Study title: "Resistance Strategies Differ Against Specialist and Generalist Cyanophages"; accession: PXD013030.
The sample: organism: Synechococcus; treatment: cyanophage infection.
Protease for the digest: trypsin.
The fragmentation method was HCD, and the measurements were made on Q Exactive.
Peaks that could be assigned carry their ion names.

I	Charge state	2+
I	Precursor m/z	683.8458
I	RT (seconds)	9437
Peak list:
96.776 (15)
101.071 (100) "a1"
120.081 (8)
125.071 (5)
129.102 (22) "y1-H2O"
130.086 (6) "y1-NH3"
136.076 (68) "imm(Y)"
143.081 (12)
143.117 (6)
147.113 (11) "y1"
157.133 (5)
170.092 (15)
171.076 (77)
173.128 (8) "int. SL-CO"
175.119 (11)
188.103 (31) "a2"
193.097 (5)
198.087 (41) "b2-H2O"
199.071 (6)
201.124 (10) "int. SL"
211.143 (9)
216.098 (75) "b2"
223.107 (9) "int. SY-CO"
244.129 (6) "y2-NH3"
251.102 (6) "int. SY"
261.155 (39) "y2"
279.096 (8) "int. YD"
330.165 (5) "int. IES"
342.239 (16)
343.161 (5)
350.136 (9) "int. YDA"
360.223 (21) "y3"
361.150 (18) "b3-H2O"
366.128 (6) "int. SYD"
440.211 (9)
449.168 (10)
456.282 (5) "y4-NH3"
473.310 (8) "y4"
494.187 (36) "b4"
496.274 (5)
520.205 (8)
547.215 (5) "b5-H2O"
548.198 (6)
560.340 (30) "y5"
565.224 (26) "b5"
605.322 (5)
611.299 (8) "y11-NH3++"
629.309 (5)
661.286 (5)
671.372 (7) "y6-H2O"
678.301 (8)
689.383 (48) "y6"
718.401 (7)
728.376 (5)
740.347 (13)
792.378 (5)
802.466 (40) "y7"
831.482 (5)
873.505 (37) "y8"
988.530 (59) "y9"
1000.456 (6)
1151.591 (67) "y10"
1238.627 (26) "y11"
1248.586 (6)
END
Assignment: (cam)-ASYDAIESLVNK
Probability: 0.85
Other candidates: n/a
Calculated monoisotopic mass: 1365.6776 Da
Precursor error: -0.4 ppm
Bond coverage: 11 of 11
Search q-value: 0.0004
Residues whose order the peaks leave open: none